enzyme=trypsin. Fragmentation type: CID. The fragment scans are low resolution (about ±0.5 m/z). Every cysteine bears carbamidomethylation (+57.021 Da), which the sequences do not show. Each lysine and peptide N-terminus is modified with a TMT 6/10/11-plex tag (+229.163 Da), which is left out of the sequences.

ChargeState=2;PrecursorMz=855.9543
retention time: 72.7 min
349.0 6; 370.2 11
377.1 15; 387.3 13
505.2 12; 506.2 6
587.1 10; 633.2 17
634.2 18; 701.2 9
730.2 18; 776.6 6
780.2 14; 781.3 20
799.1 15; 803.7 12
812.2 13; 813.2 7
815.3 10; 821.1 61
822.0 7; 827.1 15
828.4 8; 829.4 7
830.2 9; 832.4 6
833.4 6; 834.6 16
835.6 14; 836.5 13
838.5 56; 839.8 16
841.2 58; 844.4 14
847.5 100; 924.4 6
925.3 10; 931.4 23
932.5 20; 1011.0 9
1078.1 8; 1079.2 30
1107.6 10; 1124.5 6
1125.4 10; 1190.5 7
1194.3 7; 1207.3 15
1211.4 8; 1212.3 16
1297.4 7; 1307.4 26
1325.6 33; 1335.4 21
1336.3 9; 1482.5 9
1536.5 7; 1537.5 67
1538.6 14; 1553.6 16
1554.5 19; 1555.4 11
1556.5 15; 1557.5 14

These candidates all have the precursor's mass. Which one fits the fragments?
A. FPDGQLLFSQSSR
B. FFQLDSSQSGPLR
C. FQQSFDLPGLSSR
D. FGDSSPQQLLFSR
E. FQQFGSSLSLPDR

Answer: E
Matched b and y ion counts: 3 for A, 2 for B, 7 for C, 2 for D and 13 for E.

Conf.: 0.99
Annotated peaks:
387.3 → y3
587.1 → y5
931.4 → y9
377.1 → b1
505.2 → b2
633.2 → b3
780.2 → b4
924.4 → b6
1124.5 → b8
1211.4 → b9
1536.5 → b12
1107.6 → b8-NH3
1307.4 → b10-NH3
349.0 → a1